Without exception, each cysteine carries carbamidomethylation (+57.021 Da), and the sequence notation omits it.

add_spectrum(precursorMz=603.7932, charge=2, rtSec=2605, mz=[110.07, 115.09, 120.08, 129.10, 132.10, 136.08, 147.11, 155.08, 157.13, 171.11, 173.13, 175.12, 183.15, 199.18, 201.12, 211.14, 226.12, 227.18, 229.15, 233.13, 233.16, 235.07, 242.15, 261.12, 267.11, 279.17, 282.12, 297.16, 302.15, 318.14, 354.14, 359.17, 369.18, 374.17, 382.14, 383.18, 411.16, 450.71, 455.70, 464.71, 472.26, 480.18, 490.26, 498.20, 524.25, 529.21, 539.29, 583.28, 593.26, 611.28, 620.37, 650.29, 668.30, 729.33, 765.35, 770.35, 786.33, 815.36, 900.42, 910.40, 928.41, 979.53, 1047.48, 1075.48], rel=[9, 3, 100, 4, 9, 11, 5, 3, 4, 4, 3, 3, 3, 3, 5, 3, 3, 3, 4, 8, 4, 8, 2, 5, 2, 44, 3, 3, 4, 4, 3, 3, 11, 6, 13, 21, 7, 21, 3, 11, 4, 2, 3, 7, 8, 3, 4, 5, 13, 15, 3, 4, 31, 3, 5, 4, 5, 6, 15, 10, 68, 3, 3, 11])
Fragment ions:
110.07 → Imm-H
120.08 → Imm-F
132.10 → y_1
136.08 → Imm-Y
155.08 → internal-GP
171.11 → internal-LG
173.13 → internal-SL-CO
201.12 → internal-SL
233.13 → internal-PY-CO
261.12 → internal-PY
267.11 → internal-HE
279.17 → y_2
282.12 → b_3
318.14 → internal-GPY
354.14 → internal-SHE
374.17 → b_8-H2O²⁺
383.18 → b_8²⁺
411.16 → b_4
455.70 → b_9-H2O²⁺
464.71 → b_9²⁺
480.18 → b_5-H2O
498.20 → b_5
539.29 → y_4
583.28 → a_6
593.26 → b_6-H2O
611.28 → b_6
650.29 → b_7-H2O
668.30 → b_7
765.35 → b_8
900.42 → a_9
910.40 → b_9-H2O
928.41 → b_9
1047.48 → a_10
1075.48 → b_10
Sequence: GSHESLGPYFL
Confidence: 99%
Modified residues: none; Precursor error: +0.1 ppm; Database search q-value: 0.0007; Peptide ends: one end was not made by the enzyme

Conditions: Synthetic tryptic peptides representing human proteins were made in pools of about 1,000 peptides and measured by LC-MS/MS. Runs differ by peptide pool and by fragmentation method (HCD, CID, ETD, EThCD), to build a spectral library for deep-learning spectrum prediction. Sample conditions: run type: standard; material: synthetic tryptic peptide pool. MS instrument: Orbitrap Fusion ETD | fragmentation: HCD. Origin: chemical peptide synthesis.